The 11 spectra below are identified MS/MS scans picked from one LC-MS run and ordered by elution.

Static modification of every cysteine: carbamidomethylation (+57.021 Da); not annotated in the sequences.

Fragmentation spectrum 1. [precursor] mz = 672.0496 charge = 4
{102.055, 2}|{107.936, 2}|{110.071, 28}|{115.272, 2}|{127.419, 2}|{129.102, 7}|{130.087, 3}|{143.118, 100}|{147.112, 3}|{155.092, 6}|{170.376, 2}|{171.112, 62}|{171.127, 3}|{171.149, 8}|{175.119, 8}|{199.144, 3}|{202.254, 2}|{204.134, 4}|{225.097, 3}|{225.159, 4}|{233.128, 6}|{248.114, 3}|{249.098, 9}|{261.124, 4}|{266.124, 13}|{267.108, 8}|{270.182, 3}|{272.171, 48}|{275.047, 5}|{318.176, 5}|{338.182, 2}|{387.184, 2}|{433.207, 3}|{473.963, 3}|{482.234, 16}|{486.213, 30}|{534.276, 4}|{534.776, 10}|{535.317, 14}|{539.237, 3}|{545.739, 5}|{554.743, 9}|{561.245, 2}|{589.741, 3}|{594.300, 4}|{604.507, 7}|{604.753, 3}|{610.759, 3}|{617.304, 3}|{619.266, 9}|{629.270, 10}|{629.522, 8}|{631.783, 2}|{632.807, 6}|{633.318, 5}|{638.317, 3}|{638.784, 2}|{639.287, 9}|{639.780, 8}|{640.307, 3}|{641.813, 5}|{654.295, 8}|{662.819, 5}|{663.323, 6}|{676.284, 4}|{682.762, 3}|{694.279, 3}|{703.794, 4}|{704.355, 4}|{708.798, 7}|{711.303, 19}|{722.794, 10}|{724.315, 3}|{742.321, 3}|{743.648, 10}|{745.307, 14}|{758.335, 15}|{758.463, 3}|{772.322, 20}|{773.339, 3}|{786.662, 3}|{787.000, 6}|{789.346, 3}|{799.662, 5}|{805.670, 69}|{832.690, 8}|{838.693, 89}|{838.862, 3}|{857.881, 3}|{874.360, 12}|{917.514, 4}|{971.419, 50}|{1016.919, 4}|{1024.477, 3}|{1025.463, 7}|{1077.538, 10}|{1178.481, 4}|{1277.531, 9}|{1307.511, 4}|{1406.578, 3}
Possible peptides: {"AVVGETTHREDHDEHPYGGDGYSR with an M+1 precursor": "confident"}
PTMs: none; Order taken from the database: A1-V2, H8-D11, H12-D13, G18-D20, G21-S23
Fragment annotation: a2+ (143.12) | y22+++ (838.69) | y21+++ (805.67) | b2+ (171.11) | y9+ (971.42) | y9++ (486.21) | Imm-H (110.07) | y7+ (711.30) | y4+ (482.23) | y13++ (745.31) | y8+ (874.36) | y22++++ (629.27) | y19+++ (743.65) | y11++ (619.27) | internal EH-H2O (249.10) | y10++ (554.74) | internal VV-CO (171.15) | internal EH (267.11) | y22++++ isotope (629.52) | y1+ (175.12) | y21++++ (604.51) | y20+++ isotope (787.00) | internal PY-CO (233.13) | y10-H2O++ (545.74) | internal PY (261.12) | y17+++ (676.28) | b3+ (270.18) | y21++++ isotope (604.75) | y20+++ (786.66) | internal VV (199.14) | y7-NH3+ (694.28) | internal VGET (387.18) | Imm-E (102.06)

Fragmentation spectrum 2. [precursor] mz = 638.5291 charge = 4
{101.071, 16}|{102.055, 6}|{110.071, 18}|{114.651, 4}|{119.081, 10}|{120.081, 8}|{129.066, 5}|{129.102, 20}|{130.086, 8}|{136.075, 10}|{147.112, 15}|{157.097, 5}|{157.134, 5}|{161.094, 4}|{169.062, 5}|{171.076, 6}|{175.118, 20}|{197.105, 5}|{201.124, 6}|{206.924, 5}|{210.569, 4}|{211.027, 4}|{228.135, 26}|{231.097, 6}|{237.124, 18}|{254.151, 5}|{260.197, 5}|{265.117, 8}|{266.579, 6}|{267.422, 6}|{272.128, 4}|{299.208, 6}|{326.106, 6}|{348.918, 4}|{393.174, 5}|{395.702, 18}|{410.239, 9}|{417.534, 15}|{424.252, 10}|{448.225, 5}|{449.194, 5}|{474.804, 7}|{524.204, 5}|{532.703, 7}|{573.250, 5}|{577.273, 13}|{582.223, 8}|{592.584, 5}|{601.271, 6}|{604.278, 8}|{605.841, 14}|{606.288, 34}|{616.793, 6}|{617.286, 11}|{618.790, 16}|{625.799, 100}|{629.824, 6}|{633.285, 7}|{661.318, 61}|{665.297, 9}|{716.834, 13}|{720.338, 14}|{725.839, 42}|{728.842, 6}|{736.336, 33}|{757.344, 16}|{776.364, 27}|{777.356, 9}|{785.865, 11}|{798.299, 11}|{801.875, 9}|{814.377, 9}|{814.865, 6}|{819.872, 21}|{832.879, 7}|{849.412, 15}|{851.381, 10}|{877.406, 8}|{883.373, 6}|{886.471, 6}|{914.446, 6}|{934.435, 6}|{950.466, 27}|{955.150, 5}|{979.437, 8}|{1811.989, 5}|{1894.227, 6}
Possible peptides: {"SDHNQTDNSTEAPTFDRGECIR with an M+1 precursor": "confident"}
PTMs: only the fixed ones; Source protein: THUMP domain-containing protein (AXG93_2338s1190, A0A176VHI3); Location: 283-304; Order taken from the database: S1-Q5, T6-D7, P13-D16, R17-G18, E19-I21
Fragment annotation: y10++ (625.80) | y11++ (661.32) | y12++ (725.84) | y13++ (776.36) | y14++ (819.87) | y1+ (175.12) | Imm-H (110.07) | y6++ (395.70) | Imm-Q (101.07) | y10+++ (417.53) | y4+ (577.27) | y12-H2O++ (716.83) | b7+ (798.30) | y10-NH3++ (617.29) | Imm-F (120.08) | b5+ (582.22) | y10-H2O++ (616.79) | Imm-E (102.06)

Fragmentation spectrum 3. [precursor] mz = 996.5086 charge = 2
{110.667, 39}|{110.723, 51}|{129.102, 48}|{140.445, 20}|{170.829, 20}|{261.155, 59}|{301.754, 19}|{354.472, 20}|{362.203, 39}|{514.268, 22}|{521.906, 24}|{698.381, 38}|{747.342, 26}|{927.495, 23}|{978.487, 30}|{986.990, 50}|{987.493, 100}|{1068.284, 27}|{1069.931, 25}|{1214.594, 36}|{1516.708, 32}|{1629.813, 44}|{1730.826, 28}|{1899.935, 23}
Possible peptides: {"IRDELATQSAETSNLTNK with an M+1 precursor": "probable"}
PTMs: none; Order taken from the database: I1-E4, L5-A6, T7-Q8, S9-E11, T12-N14, N17-K18
Fragment annotation: p-NH3++ (987.49) | y2+ (261.16) | p-H2O++ (986.99) | y1-H2O+ (129.10) | b15+ (1629.81) | y3+ (362.20) | b6+ (698.38) | b11+ (1214.59) | b14+ (1516.71) | b16+ (1730.83) | b8+ (927.50) | b4+ (514.27)

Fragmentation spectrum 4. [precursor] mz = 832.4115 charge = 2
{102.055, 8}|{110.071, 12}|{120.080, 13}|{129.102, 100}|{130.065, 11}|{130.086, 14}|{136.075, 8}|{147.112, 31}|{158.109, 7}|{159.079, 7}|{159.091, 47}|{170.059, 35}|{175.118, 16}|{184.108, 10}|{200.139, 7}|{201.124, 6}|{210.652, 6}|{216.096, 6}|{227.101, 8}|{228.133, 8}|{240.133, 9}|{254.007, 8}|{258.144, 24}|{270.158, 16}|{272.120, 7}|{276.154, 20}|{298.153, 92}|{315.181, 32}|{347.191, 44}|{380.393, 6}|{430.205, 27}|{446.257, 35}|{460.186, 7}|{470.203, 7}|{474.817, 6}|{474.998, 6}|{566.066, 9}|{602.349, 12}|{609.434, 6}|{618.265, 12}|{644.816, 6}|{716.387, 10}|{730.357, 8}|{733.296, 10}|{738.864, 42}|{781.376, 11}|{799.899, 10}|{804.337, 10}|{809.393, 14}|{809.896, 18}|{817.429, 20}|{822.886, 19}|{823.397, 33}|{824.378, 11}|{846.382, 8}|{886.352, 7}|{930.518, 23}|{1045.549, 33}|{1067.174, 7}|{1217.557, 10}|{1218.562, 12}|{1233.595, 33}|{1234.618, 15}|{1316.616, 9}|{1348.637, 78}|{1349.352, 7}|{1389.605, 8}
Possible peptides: {"WKDGMDLTNGVVAEK with an M+1 precursor": "confident"}
PTMs: none; Order taken from the database: G4-M5, G10-V11
Fragment annotation: y1-H2O+ (129.10) | b2-NH3+ (298.15) | y13+ (1348.64) | Imm-W (159.09) | y3+ (347.19) | y14++ (738.86) | y4+ (446.26) | y12+ (1233.60) | y10+ (1045.55) | p-NH3++ (823.40) | b2+ (315.18) | y1+ (147.11) | b3+ (430.21) | y2-H2O+ (258.14) | y9+ (930.52) | y2+ (276.15) | y8+ (817.43) | p-H2O++ (822.89) | y1-NH3+ (130.09) | y6+ (602.35) | b11+ isotope (1218.56) | b5+ (618.27) | b6+ (733.30) | b11+ (1217.56) | y7+ (716.39) | b12+ (1316.62) | y14-NH3++ (730.36) | Imm-E (102.06) | b7+ (846.38) | b4-NH3+ (470.20) | internal TN (216.10)

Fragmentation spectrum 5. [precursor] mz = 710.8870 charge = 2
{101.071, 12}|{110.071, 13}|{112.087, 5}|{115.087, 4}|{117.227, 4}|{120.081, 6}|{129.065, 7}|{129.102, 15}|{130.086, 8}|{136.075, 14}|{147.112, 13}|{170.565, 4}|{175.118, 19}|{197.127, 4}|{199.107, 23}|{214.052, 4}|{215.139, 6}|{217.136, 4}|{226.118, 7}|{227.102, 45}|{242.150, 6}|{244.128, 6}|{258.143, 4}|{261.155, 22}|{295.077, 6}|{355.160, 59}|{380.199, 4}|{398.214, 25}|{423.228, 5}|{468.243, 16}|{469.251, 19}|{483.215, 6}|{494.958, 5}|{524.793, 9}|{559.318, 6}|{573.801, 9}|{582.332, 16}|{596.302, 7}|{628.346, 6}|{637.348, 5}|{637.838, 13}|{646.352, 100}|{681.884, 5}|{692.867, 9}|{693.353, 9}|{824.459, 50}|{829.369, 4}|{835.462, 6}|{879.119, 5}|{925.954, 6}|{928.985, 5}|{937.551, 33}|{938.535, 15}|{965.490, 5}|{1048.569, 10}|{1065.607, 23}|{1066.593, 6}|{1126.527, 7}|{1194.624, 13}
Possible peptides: {"GAPEQILELAHNK with an M+1 precursor": "confident"}
PTMs: none; Order taken from the database: G1-A2, L7-E8
Fragment annotation: y11++ (646.35) | b4+ (355.16) | y7+ (824.46) | internal PE (227.10) | y8+ (937.55) | y3+ (398.21) | y9+ (1065.61) | internal PE-CO (199.11) | y2+ (261.16) | y4+ (469.25) | y5+ (582.33) | internal PEQI (468.24) | y1-H2O+ (129.10) | Imm-H (110.07) | y11-NH3++ (637.84) | y1+ (147.11) | a2+ (101.07) | y9-NH3+ (1048.57) | y9-NH3++ (524.79) | y1-NH3+ (130.09) | b6+ (596.30) | b2+ (129.07) | b3+ (226.12) | b5+ (483.22) | y2-NH3+ (244.13) | internal QI (242.15) | y11-H2O++ (637.35)

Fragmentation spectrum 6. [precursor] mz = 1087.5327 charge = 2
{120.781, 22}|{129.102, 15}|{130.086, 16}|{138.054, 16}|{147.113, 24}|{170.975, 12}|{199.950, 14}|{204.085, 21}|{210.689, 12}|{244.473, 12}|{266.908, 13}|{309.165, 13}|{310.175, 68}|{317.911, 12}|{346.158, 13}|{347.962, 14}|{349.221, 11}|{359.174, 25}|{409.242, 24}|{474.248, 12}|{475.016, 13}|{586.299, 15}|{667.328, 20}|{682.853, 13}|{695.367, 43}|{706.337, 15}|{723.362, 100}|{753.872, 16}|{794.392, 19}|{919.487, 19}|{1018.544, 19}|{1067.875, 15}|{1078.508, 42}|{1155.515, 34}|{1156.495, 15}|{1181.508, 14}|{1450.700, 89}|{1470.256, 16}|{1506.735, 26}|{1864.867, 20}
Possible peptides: {"MLNLNHPVVSGGTADEEVYK with an M+1 precursor": "probable"}
PTMs: none; Order taken from the database: M1-N3, L4-N5, P7-V8, S10-D15
Fragment annotation: b6+ (723.36) | y14+ (1450.70) | y2+ (310.18) | a6+ (695.37) | p-NH3++ (1078.51) | y11+ (1155.52) | b15+ (1506.74) | b3+ (359.17) | y3+ (409.24) | y1+ (147.11) | y5+ (667.33) | y15++ (794.39) | b8+ (919.49) | b9+ (1018.54) | b15++ (753.87) | y1-NH3+ (130.09) | y1-H2O+ (129.10) | b6-NH3+ (706.34) | b5+ (586.30)

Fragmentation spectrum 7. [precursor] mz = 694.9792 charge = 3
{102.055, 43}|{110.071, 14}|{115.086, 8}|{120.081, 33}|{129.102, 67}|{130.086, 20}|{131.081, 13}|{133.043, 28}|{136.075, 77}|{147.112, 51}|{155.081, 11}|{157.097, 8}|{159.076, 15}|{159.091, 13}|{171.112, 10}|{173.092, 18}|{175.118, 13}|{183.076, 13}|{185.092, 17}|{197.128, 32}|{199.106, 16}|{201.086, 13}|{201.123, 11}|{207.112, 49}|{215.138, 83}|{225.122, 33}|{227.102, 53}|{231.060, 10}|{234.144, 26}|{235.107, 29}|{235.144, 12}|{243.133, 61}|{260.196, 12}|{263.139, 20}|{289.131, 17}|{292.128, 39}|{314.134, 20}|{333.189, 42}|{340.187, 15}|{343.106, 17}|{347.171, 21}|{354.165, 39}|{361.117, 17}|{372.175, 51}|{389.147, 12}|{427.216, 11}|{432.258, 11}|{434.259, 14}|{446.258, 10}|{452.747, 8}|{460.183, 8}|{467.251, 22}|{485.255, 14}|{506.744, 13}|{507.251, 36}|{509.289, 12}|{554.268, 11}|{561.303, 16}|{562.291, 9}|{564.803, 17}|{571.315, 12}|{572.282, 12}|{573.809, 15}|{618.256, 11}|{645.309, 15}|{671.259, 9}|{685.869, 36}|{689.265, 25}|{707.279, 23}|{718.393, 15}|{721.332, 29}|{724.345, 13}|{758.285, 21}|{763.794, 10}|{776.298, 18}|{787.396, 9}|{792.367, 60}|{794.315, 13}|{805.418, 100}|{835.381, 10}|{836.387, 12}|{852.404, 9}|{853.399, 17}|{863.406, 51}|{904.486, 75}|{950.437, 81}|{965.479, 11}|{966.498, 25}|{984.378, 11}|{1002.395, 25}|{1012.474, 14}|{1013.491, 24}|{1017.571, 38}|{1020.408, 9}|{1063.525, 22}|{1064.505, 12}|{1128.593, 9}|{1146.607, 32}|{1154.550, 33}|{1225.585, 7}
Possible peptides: {"EACKW[+31.9898]SPELSAACEVWK": "probable"}
PTMs: dioxidation on W5; Precursor error: -1.4 ppm; Order taken from the database: E1-A2, K4-W5, P7-E8
Fragment annotation: y8+ (950.44) | y1-H2O+ (129.10) | y6+ (792.37) | y7+ (863.41) | y1+ (147.11) | a1+ (102.06) | y2+ (333.19) | y5+ (721.33) | Imm-C(cam) (133.04) | b5-H2O+ (689.27) | b8-H2O+ (1002.40) | b5+ (707.28) | y9+ (1063.53) | y1-NH3+ (130.09) | internal SPE (314.13) | a2+ (173.09) | b6-H2O+ (776.30) | b3+ (361.12) | b3-H2O+ (343.11) | y14-NH3++ (853.40) | y4+ (561.30) | internal PEL (340.19) | y11++ (645.31) | b6+ (794.32) | Imm-W (159.09) | b2+ (201.09) | b2-H2O+ (183.08) | b6-NH3++ (389.15) | y3+ (432.26) | internal SPEL (427.22) | b8+ (1020.41) | internal ACEV (460.18)

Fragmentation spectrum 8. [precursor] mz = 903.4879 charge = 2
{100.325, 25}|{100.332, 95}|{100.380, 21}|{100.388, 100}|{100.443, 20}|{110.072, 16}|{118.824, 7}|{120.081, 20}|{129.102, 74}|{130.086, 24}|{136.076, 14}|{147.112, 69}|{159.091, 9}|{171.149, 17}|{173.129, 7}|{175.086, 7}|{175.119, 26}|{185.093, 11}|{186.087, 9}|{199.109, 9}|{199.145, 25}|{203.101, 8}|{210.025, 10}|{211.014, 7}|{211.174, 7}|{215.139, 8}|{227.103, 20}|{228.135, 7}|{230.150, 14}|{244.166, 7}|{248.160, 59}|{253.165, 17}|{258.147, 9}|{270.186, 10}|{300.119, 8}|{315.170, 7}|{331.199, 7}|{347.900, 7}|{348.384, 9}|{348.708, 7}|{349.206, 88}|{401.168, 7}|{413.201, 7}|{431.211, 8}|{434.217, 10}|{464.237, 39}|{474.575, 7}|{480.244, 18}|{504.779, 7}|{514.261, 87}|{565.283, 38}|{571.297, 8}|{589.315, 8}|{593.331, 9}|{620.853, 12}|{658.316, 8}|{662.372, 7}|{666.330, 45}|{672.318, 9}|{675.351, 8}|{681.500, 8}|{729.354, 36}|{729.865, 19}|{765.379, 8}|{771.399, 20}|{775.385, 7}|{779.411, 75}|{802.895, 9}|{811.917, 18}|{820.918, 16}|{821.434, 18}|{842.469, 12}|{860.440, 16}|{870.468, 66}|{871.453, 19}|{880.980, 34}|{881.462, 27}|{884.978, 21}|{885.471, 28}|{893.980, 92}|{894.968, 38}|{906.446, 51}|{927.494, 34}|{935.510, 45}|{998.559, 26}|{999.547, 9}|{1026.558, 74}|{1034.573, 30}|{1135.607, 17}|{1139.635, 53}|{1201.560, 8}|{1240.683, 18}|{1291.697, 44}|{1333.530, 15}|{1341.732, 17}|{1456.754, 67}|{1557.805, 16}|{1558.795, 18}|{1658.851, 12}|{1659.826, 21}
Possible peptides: {"LREDGSLVGVLTTDTTK with an M+1 precursor": "confident"}
PTMs: none; Source protein: Carbamoyl phosphate synthase small chain, chloroplastic (AXG93_3846s1130, A0A176VJ68); Location: 196-212; Order taken from the database: L1-D4, G5-S6
Fragment annotation: p-H2O++ (893.98) | y3+ (349.21) | b4+ (514.26) | y7+ (779.41) | y1-H2O+ (129.10) | b10+ (1026.56) | y1+ (147.11) | b14+ (1456.75) | b8+ (870.47) | y2+ (248.16) | b11+ (1139.64) | y6+ (666.33) | y9+ (935.51) | y13+ (1291.70) | y4+ (464.24) | y5+ (565.28) | b9+ (927.49) | y10+ (1034.57) | a10+ (998.56) | y1-NH3+ (130.09) | b7+ (771.40) | b12+ (1240.68) | b16-NH3++ (821.43) | b15+ isotope (1558.80) | b13+ (1341.73) | b2-NH3+ (253.17) | b16-H2O++ (820.92) | b15+ (1557.81) | y2-H2O+ (230.15) | b12++ (620.85) | a8+ (842.47) | b16+ (1658.85) | internal TT-H2O (185.09) | internal GSL (258.15) | internal LTTD (431.21) | internal TT (203.10) | b6+ (658.32) | internal LT (215.14) | b13-H2O++ (662.37) | y3-H2O+ (331.20) | b10-H2O++ (504.78)

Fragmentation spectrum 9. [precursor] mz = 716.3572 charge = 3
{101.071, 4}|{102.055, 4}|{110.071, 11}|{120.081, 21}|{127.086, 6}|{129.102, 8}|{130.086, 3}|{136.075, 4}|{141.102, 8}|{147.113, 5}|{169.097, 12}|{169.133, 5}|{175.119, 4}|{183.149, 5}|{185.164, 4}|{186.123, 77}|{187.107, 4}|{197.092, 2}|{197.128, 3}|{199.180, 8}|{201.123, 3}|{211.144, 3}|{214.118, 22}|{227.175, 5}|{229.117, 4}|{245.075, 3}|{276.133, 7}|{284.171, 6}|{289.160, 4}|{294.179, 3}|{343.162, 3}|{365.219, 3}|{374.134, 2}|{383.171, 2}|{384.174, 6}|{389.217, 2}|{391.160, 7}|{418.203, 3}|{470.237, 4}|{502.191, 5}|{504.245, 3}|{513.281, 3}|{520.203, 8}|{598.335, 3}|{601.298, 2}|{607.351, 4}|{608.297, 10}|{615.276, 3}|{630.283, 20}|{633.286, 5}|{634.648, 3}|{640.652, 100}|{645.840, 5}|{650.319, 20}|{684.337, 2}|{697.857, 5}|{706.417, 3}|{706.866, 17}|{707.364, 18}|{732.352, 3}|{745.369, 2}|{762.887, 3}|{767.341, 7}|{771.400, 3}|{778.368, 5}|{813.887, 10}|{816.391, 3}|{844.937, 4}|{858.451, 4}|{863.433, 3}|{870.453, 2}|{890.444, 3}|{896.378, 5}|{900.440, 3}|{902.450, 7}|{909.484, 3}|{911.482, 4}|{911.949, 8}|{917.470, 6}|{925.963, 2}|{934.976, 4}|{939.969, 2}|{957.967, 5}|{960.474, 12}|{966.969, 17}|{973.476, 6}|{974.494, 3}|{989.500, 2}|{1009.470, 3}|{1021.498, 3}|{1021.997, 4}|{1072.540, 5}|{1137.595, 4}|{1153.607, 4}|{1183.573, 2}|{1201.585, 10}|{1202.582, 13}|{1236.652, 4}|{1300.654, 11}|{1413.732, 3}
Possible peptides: {"NVEDFQIVEVDLM[+15.9949]KGEHK with an M+1 precursor": "confident"}
PTMs: oxidation on M13; Source protein: glutathione transferase (AXG93_2035s1010, A0A176VP78); Location: 25-42; Order taken from the database: N1-V2, G15-E16
Fragment annotation: a2+ (186.12) | b2+ (214.12) | Imm-F (120.08) | y12++ (707.36) | y16++ (966.97) | y10+ isotope (1202.58) | Imm-H (110.07) | y11+ (1300.65) | y10+ (1201.59) | internal EDFQ (520.20) | y1-H2O+ (129.10) | y15++ (902.45) | internal DFQ (391.16) | y8+ (973.48) | y2+ (284.17) | y1+ (147.11) | y9+ (1072.54) | y16-H2O++ (957.97) | y11-CH4SO+ (1236.65) | y14++ (844.94) | y16-CH4SO++ (934.98) | y4+ (470.24) | Imm-Q (101.07) | y10-CH4SO+ (1137.60) | Imm-E (102.06) | y7+ (858.45) | y12+ (1413.73) | internal DFQI (504.25) | y13++ (771.40) | y13-NH3++ (762.89) | b3+ (343.16) | y5+ (598.34) | y1-NH3+ (130.09) | y10++ (601.30) | y15-CH4SO++ (870.45) | y6+ (745.37) | internal FQI (389.22) | y10-H2O+ (1183.57) | b2-NH3+ (197.09)

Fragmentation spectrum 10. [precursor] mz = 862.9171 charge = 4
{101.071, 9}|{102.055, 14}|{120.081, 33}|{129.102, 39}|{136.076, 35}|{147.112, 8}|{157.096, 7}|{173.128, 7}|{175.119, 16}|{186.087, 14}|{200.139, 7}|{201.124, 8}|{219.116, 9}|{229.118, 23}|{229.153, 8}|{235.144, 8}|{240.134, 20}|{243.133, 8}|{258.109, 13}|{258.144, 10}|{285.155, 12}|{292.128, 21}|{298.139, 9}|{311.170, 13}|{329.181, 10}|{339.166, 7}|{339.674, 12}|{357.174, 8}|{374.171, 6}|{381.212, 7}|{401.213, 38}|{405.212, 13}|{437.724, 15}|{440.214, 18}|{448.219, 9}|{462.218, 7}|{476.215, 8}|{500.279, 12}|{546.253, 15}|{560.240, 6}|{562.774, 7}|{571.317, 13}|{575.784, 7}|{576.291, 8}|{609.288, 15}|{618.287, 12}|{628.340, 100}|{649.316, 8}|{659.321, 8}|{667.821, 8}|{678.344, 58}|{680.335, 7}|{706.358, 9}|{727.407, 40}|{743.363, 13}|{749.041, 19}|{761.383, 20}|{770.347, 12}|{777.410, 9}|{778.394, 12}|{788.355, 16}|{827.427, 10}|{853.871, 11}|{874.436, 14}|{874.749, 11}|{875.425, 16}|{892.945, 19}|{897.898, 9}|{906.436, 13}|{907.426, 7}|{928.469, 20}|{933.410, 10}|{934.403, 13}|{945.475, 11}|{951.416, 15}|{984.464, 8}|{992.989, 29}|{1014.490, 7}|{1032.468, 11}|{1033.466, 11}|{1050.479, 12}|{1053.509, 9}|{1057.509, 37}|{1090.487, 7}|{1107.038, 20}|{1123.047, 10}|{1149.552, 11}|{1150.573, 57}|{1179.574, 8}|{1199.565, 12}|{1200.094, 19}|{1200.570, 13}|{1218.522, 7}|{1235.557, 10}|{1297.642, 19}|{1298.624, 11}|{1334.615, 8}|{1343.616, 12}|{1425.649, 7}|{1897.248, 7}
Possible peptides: {"QKECLEYVGQVEEAMVEKFPFEVPAEYAK with an M+1 precursor": "confident"}
PTMs: only the fixed ones; Order taken from the database: Q1-L5, G9-Q10, V16-K18, P24-E26, Y27-A28
Fragment annotation: y6+ (678.34) | y10+ (1150.57) | y1-H2O+ (129.10) | y18++ (1057.51) | Imm-Y (136.08) | b2-H2O++ (120.08) | y17++ (992.99) | internal VE (229.12) | y19++ (1107.04) | y16++ (928.47) | b2-NH3+ (240.13) | y11+ (1297.64) | y15++ (892.95) | b6+ (788.36) | b10-H2O++ (609.29) | b7+ (951.42) | internal GQ (186.09) | Imm-E (102.06) | b7-NH3+ (934.40) | internal EKF (405.21) | y8+ (906.44) | b6-H2O+ (770.35) | y6++ (339.67) | y21++ (1199.57) | b8+ (1050.48) | internal VGQ (285.16) | b10++ (618.29) | b8-NH3+ (1033.47) | b19++ (1149.55) | b8-H2O+ (1032.47) | b10+ (1235.56) | y14++ (827.43) | b7-H2O+ (933.41) | internal KE (258.14) | b15++ (897.90) | internal PAE (298.14) | internal YVGQ (448.22) | y9+ (1053.51) | a1+ (101.07) | y7+ (777.41) | b5+ (659.32) | y1+ (147.11) | internal QVE (357.17) | y17-NH3++ (984.46) | y11++ (649.32) | y2-NH3+ (201.12) | b7++ (476.22) | b11++ (667.82) | internal LE (243.13) | b11+ (1334.62) | y10++ isotope (576.29) | internal QVE-H2O (339.17) | b10-NH3+ (1218.52) | y2-H2O+ (200.14) | internal VG (157.10) | y3+ (381.21) | b24-NH3++ (1425.65) | y10++ (575.78) | b9-NH3+ (1090.49) | internal PFE (374.17)

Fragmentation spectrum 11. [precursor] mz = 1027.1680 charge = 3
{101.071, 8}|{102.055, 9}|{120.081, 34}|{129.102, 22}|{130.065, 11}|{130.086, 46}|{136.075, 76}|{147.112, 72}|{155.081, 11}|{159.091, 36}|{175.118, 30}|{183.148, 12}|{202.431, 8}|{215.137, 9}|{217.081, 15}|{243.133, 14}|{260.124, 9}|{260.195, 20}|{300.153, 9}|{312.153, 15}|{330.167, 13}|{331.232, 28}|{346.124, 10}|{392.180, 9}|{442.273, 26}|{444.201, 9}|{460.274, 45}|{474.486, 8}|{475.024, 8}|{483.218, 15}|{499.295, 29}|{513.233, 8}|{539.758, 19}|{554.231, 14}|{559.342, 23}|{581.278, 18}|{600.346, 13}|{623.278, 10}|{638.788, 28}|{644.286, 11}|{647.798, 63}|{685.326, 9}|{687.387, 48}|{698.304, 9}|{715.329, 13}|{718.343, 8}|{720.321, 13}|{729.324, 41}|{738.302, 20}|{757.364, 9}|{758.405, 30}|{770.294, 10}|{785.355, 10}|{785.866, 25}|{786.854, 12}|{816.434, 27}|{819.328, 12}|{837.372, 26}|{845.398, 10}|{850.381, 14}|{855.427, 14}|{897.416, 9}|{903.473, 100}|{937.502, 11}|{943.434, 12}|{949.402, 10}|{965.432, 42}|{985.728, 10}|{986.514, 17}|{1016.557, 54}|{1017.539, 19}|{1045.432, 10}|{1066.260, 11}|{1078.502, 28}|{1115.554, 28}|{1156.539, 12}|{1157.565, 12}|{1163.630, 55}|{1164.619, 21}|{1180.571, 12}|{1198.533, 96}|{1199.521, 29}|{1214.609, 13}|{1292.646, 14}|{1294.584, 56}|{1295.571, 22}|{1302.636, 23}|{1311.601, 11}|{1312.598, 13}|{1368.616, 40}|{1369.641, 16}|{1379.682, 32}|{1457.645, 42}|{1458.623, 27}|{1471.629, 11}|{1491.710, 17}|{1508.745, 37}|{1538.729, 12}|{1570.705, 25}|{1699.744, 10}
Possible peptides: {"VAEDAHDVQLTDYIESEFLSEQVEAIK with an M+1 precursor": "confident"}
PTMs: none; Source protein: Ferritin (AXG93_4019s1050, A0A176WMX0); Location: 204-230; Order taken from the database: V1-E3, D4-H6, T11-D12, S16-E17, E21-Q22
Fragment annotation: y8+ (903.47) | Imm-Y (136.08) | y1+ (147.11) | b12++ (647.80) | b12+ (1294.58) | y10+ (1163.63) | y9+ (1016.56) | y1-NH3+ (130.09) | y4+ (460.27) | b9+ (965.43) | b13+ (1457.65) | b13++ (729.32) | y13+ (1508.75) | Imm-F (120.08) | y12+ (1379.68) | b12-H2O++ (638.79) | y3+ (331.23) | b10+ (1078.50) | y7+ (816.43) | b8+ (837.37) | b14++ (785.87) | y5+ (559.34) | y1-H2O+ (129.10) | y2+ (260.20) | b7+ (738.30) | b10++ (539.76) | b11-H2O++ (581.28) | y13-NH3+ (1491.71) | internal LTD-H2O (312.15) | b9++ (483.22) | internal TD (217.08) | b15++ (850.38) | internal IE (243.13) | b13-H2O++ (720.32) | internal LTD (330.17) | internal ESE (346.12) | b6+ (623.28) | b3+ (300.15) | internal LT (215.14) | internal DYI (392.18) | Imm-E (102.06) | Imm-Q (101.07)

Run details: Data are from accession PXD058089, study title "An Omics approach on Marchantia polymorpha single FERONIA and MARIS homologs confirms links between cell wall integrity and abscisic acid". The biological material was derived from Marchantia polymorpha. Sample details: run type: fraction series; material: thallus with rhizoids; pooled conditions: Tak-1, Tak-2, Mpfer-1, Mpmri-1; extract: strong cation exchange fractionation; fraction: SCX fraction 8. Protease used: trypsin. The fragmentation method was HCD, and the measurements were made on Q Exactive Plus.